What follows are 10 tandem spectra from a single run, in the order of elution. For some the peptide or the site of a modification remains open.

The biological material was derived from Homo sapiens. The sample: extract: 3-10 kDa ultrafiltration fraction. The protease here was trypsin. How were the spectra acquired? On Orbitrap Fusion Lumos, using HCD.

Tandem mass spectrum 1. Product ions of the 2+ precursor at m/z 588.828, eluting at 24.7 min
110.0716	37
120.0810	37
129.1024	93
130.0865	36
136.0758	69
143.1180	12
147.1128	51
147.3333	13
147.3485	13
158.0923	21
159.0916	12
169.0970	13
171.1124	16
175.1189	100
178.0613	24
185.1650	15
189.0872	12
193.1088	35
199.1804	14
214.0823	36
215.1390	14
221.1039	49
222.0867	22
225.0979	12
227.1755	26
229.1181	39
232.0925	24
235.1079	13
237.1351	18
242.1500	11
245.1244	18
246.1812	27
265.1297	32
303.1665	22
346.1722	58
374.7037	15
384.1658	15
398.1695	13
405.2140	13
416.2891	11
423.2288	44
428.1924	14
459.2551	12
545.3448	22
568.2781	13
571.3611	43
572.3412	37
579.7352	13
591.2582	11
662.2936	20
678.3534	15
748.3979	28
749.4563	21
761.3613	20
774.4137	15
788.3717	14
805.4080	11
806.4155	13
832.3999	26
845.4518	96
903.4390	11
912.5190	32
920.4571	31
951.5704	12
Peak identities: 110.0716 [imm H], 129.1024 [y1-H2O], 130.0865 [y1-NH3], 136.0758 [imm Y], 147.1128 [y1], 237.1351 [a2], 242.1500 [int. AVA], 246.1812 [y2], 265.1297 [b2], 398.1695 [int. YYA], 405.2140 [int. YAVA], 416.2891 [y4], 428.1924 [b3], 591.2582 [b4], 662.2936 [b5], 749.4563 [y7], 761.3613 [b6], 832.3999 [b7], 912.5190 [y8]
Call: [Delta:H(2)C(2)]-THYYAVAVVK - 0.65

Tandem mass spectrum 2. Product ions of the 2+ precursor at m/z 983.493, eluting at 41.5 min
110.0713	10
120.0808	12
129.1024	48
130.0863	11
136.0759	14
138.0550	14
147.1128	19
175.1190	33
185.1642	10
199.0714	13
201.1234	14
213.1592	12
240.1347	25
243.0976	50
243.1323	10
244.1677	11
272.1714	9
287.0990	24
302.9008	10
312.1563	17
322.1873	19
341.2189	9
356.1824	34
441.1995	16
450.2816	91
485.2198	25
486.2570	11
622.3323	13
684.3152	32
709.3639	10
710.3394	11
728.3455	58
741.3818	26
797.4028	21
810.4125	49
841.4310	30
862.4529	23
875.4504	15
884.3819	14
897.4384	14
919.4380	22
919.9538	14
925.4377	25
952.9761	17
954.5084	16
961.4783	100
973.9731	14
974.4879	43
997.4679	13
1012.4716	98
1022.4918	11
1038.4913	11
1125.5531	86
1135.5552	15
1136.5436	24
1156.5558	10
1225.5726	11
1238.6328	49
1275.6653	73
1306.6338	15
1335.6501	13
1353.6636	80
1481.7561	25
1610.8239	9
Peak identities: 120.0808 [imm F], 129.1024 [y1-H2O], 130.0863 [y1-NH3], 147.1128 [y1], 201.1234 [int. IS], 243.0976 [b2], 243.1323 [int. LE], 356.1824 [b3], 450.2816 [y3], 485.2198 [b4], 486.2570 [int. DLEK], 622.3323 [y5], 709.3639 [y6], 710.3394 [b6-H2O], 728.3455 [b6], 741.3818 [y13^2], 797.4028 [y14-NH3^2], 810.4125 [y7], 841.4310 [b7], 862.4529 [y15^2], 919.9538 [y16^2], 925.4377 [y8], 954.5084 [b8], 974.4879 [prec-H2O^2], 1012.4716 [y9], 1125.5531 [y10], 1238.6328 [y11], 1335.6501 [y12-H2O], 1353.6636 [y12], 1481.7561 [y13], 1610.8239 [y14]
Call: [Delta:H(2)C(2)]-TDLEKDIISDTSGDFRK - 0.85

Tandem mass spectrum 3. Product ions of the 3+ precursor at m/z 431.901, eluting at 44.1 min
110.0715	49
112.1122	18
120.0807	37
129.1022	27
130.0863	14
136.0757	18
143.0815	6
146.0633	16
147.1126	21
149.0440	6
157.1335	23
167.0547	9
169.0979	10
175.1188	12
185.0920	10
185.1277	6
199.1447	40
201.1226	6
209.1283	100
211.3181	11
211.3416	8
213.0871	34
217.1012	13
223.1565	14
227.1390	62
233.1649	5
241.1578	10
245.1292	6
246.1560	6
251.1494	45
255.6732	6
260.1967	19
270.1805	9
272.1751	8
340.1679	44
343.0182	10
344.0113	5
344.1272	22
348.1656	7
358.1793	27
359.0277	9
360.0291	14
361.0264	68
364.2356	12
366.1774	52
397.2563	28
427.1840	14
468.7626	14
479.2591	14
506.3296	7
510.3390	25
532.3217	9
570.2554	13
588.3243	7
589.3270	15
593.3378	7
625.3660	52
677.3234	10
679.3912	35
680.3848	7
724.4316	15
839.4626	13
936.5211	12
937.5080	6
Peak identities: 110.0715 [imm H], 112.1122 [a1], 129.1022 [y1-H2O], 130.0863 [y1-NH3], 147.1126 [y1], 185.0920 [int. PD-CO], 199.1447 [a2], 209.1283 [b2-H2O], 213.0871 [int. PD], 223.1565 [int. LH-CO], 227.1390 [b2], 251.1494 [int. LH], 255.6732 [y4^2], 260.1967 [y2], 340.1679 [b3-H2O], 344.1272 [int. MPD], 358.1793 [b3], 364.2356 [int. LHL], 366.1774 [int. DLH], 397.2563 [y3], 427.1840 [int. PDVD], 468.7626 [y8^2], 479.2591 [int. DLHL], 510.3390 [y4], 570.2554 [b5], 625.3660 [y5], 677.3234 [int. PDVDLH], 724.4316 [y6], 839.4626 [y7], 936.5211 [y8]
Call: [Delta:H(2)C(2)]-ISMPDVDLHLK - 0.90

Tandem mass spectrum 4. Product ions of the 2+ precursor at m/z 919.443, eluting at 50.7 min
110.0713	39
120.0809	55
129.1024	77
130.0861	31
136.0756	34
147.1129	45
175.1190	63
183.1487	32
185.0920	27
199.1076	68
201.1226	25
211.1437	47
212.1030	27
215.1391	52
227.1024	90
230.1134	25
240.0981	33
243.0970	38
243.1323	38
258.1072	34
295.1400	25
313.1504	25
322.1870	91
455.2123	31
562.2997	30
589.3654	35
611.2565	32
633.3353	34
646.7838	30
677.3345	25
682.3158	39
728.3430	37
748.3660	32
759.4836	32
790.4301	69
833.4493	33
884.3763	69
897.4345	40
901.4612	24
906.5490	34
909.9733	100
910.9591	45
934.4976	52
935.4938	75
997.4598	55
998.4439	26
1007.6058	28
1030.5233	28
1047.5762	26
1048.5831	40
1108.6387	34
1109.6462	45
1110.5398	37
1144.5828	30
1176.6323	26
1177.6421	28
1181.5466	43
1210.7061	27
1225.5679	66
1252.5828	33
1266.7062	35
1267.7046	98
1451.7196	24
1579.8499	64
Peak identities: 120.0809 [imm F], 175.1190 [y1], 243.0970 [b2], 322.1870 [y2], 677.3345 [y12^2], 682.3158 [y6], 728.3430 [b6], 884.3763 [y8], 997.4598 [y9], 1110.5398 [y10], 1225.5679 [y11]
Call: [Delta:H(2)C(2)]-TDLEKDIISDTSGDFR - 0.80

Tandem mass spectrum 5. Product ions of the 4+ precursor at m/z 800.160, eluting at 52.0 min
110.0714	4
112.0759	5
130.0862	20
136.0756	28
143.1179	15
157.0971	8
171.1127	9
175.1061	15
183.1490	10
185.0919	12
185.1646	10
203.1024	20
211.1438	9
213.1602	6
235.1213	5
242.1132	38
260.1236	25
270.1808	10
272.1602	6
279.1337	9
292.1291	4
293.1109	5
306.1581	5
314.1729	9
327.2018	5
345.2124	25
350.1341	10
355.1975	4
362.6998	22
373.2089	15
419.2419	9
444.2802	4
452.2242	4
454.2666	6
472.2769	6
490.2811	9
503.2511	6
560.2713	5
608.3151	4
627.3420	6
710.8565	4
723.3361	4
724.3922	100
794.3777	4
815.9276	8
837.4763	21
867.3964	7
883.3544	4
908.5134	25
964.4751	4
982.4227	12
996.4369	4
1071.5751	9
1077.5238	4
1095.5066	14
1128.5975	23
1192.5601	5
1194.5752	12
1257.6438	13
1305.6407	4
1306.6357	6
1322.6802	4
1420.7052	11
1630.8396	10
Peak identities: 110.0714 [imm H], 136.0756 [imm Y], 143.1179 [int. GI-CO], 157.0971 [int. GV], 171.1127 [int. GI], 175.1061 [a2], 183.1490 [int. PI-CO], 185.0919 [b2-H2O], 185.1646 [int. IV-CO], 203.1024 [b2], 211.1438 [int. PI], 213.1602 [int. IV], 235.1213 [int. PH], 242.1132 [b3-H2O], 260.1236 [b3], 270.1808 [int. GIV], 272.1602 [int. TGI], 292.1291 [int. GYA], 293.1109 [int. YE], 306.1581 [y2], 314.1729 [y5^2], 345.2124 [a4], 350.1341 [int. YEG], 355.1975 [b4-H2O], 362.6998 [y6^2], 373.2089 [b4], 419.2419 [y3], 444.2802 [a5], 452.2242 [int. VTHN], 454.2666 [b5-H2O], 472.2769 [b5], 490.2811 [y4], 503.2511 [int. PIYE], 560.2713 [int. PIYEG], 627.3420 [y5], 710.8565 [y12^2], 723.3361 [int. PIYEGY], 724.3922 [y6], 815.9276 [y14^2], 837.4763 [y7], 908.5134 [y8], 1071.5751 [y9], 1128.5975 [y10], 1257.6438 [y11], 1306.6357 [y24^2], 1420.7052 [y12], 1630.8396 [y14]
Call: TTGIVLDSGDGVTHNVPIYEGYALPHAIMR with an M+1 precursor - 0.90

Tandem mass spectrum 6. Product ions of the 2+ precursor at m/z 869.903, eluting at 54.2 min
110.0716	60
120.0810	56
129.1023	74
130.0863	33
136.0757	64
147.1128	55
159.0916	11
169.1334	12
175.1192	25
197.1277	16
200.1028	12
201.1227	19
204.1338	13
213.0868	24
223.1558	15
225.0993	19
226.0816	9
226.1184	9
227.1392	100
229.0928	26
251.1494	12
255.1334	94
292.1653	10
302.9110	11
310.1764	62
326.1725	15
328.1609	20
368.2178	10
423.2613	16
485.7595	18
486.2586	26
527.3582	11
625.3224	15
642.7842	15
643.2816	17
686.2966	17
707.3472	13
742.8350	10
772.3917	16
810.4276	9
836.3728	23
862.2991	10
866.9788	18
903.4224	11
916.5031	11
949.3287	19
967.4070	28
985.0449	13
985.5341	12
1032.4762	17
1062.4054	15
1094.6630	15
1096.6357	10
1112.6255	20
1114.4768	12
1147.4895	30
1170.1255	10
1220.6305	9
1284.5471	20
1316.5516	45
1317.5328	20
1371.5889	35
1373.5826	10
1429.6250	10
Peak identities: 110.0716 [imm H], 120.0810 [imm F], 129.1023 [y1-H2O], 130.0863 [y1-NH3], 136.0757 [imm Y], 147.1128 [y1], 201.1227 [int. IS], 225.0993 [int. SH], 227.1392 [a2], 255.1334 [b2], 292.1653 [y2-H2O], 310.1764 [y2], 368.2178 [b3], 423.2613 [y3], 625.3224 [y5], 642.7842 [y10^2], 643.2816 [y10^2 isotope], 686.2966 [y11^2], 707.3472 [b6], 742.8350 [y12^2], 772.3917 [y6], 836.3728 [b7], 903.4224 [y7], 967.4070 [b8], 1032.4762 [y8], 1114.4768 [b9], 1147.4895 [y9], 1284.5471 [y10], 1316.5516 [b11], 1371.5889 [y11], 1429.6250 [b12]
Call: [Delta:H(2)C(2)]-DLISHDEMFSDIYK - 0.75

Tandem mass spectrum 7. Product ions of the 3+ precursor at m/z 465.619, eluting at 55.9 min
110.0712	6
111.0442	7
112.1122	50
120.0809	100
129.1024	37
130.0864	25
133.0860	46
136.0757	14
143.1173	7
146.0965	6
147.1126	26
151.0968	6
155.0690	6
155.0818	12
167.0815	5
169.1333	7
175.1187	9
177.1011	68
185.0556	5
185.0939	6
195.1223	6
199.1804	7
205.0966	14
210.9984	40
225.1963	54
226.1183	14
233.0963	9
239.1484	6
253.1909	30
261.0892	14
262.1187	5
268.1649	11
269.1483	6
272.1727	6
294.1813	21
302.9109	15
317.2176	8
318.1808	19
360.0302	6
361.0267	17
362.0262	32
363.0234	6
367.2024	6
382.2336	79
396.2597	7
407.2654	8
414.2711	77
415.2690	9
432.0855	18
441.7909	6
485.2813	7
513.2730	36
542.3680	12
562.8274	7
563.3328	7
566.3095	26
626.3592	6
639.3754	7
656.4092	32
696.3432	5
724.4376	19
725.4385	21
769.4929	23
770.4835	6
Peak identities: 112.1122 [a1], 129.1024 [y1-H2O], 130.0864 [y1-NH3], 147.1126 [y1], 225.1963 [a2], 253.1909 [b2], 268.1649 [int. PGL], 317.2176 [y3], 382.2336 [b3], 396.2597 [y4-H2O], 414.2711 [y4], 441.7909 [y8^2], 485.2813 [a4], 513.2730 [b4], 542.3680 [y5], 562.8274 [y10-H2O^2], 563.3328 [y10-H2O^2 isotope], 626.3592 [b5], 656.4092 [y6], 769.4929 [y7]
Call: [Delta:H(2)C(2)]-LLEMILNKPGLK - 0.90

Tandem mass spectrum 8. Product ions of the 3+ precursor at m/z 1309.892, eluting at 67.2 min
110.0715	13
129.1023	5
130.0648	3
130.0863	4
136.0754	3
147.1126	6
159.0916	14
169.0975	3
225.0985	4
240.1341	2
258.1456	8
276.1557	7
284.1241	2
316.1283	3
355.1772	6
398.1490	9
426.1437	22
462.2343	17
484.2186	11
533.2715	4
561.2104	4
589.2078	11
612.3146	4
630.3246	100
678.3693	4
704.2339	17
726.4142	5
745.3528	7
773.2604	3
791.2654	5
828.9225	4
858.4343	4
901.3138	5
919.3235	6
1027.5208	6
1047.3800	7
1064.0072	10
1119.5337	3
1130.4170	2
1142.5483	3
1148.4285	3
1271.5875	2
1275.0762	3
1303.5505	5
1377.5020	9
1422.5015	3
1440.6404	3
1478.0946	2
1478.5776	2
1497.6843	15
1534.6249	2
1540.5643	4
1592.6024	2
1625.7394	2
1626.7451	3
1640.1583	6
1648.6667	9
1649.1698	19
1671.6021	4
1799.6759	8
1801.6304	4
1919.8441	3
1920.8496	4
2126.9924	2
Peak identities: 110.0715 [imm H], 129.1023 [y1-H2O], 130.0863 [y1-NH3], 136.0754 [imm Y], 147.1126 [y1], 159.0916 [imm W], 169.0975 [int. PA], 258.1456 [y2-H2O], 276.1557 [y2], 284.1241 [int. DPA], 316.1283 [int. WE], 355.1772 [int. PAW], 462.2343 [y3], 484.2186 [int. PAWE], 533.2715 [y4], 612.3146 [y5-H2O], 630.3246 [y5], 678.3693 [y11^2], 745.3528 [y6], 828.9225 [y13^2], 858.4343 [y7], 901.3138 [b14^2], 1064.0072 [y17^2], 1119.5337 [y18-NH3^2], 1275.0762 [y20^2], 1801.6304 [b14], 2126.9924 [y17]
Call: M[Oxidation]DHYDS[Formyl]QQTNDYMQPEEDWDRDLLLDPAWEK - 0.20 or M[Oxidation]DHYDSQQT[Formyl]NDYMQPEEDWDRDLLLDPAWEK - 0.10 or [Formyl]-M[Oxidation]DHYDSQQTNDYMQPEEDWDRDLLLDPAWEK - 0.10

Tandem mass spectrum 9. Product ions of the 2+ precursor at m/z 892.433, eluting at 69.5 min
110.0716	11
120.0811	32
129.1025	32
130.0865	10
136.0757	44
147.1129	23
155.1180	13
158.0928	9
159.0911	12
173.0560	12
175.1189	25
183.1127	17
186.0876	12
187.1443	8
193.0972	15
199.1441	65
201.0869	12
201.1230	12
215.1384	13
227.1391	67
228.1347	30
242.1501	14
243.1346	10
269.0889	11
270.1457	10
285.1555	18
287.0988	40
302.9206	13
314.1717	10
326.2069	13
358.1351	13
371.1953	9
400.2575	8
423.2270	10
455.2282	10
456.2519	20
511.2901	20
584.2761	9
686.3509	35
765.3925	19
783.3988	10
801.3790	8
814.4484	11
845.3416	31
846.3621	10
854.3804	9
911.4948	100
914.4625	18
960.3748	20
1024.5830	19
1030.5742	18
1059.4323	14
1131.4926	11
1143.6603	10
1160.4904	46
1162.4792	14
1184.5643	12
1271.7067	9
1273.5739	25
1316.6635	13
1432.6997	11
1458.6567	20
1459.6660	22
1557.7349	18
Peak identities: 136.0757 [imm Y], 158.0928 [y1-NH3], 175.1189 [y1], 199.1441 [a2], 227.1391 [b2], 285.1555 [int. VGQ], 326.2069 [b3], 511.2901 [b5], 845.3416 [y7], 960.3748 [y8], 1059.4323 [y9], 1160.4904 [y10], 1184.5643 [b11-NH3], 1273.5739 [y11], 1458.6567 [y13], 1459.6660 [y13 isotope], 1557.7349 [y14]
Call: [Delta:H(2)C(2)]-TVVGQITVDMMYGGMR - 0.80

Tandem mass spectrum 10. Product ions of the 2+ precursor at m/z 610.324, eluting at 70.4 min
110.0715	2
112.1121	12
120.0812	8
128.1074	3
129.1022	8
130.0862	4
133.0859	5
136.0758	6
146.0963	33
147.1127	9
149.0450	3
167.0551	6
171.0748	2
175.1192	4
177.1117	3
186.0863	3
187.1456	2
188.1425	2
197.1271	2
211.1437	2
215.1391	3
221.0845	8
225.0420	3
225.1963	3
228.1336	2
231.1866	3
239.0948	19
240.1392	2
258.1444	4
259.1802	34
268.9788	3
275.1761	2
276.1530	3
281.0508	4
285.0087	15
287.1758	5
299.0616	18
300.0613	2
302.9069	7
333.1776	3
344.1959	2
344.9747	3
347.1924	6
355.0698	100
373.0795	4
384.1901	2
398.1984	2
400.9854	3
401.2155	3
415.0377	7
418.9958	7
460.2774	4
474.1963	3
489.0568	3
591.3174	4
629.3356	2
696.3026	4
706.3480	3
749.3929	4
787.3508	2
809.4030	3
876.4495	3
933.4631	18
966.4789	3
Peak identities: 112.1121 [a1], 120.0812 [imm F], 129.1022 [y1-H2O], 130.0862 [y1-NH3], 147.1127 [y1], 228.1336 [int. GGL], 258.1444 [y2-H2O], 259.1802 [a2], 276.1530 [y2], 287.1758 [b2], 344.1959 [b3], 347.1924 [y3], 401.2155 [b4], 460.2774 [y4], 591.3174 [y5], 629.3356 [b6], 706.3480 [y6], 876.4495 [y8], 933.4631 [y9]
Call: [Delta:H(2)C(2)]-IFGGLDMLAEK - 0.85